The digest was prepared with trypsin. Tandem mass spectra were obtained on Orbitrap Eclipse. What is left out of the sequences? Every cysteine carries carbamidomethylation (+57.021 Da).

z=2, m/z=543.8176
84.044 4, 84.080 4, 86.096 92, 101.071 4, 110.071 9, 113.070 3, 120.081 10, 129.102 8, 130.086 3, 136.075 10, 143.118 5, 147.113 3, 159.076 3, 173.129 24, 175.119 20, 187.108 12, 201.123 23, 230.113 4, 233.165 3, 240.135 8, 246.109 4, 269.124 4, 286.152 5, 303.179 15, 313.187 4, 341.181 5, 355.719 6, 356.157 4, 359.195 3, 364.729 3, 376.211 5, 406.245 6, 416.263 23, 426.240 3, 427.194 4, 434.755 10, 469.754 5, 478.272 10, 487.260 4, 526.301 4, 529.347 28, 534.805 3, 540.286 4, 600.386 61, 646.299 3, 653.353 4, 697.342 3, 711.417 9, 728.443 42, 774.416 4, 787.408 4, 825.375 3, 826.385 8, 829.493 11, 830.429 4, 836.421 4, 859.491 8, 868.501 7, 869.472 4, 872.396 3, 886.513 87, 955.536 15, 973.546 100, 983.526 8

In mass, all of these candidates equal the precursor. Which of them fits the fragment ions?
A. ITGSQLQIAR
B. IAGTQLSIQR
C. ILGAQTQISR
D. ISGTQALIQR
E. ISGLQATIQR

Choice D, ISGTQALIQR. A count of matched b and y ions gives 7 for A, 4 for B, 2 for C, 12 for D and 7 for E.

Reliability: 99%
Fragment ions:
| m/z | ion |
|---|---|
| 84.044 | immonium Q-NH3 |
| 86.096 | immonium L/I |
| 101.071 | immonium Q |
| 159.076 | int. GT |
| 173.129 | a2 |
| 175.119 | y1 |
| 201.123 | b2 |
| 230.113 | int. TQ |
| 240.135 | b3-H2O |
| 246.109 | int. SGT |
| 286.152 | y2-NH3 |
| 303.179 | y2 |
| 313.187 | int. QAL |
| 341.181 | b4-H2O |
| 359.195 | b4 |
| 364.729 | y6++ |
| 406.245 | y7-H2O++ |
| 416.263 | y3 |
| 434.755 | y8-H2O++ |
| 478.272 | y9-H2O++ |
| 529.347 | y4 |
| 600.386 | y5 |
| 711.417 | y6-NH3 |
| 728.443 | y6 |
| 829.493 | y7 |
| 868.501 | y8-H2O |
| 886.513 | y8 |
| 955.536 | y9-H2O |
| 973.546 | y9 |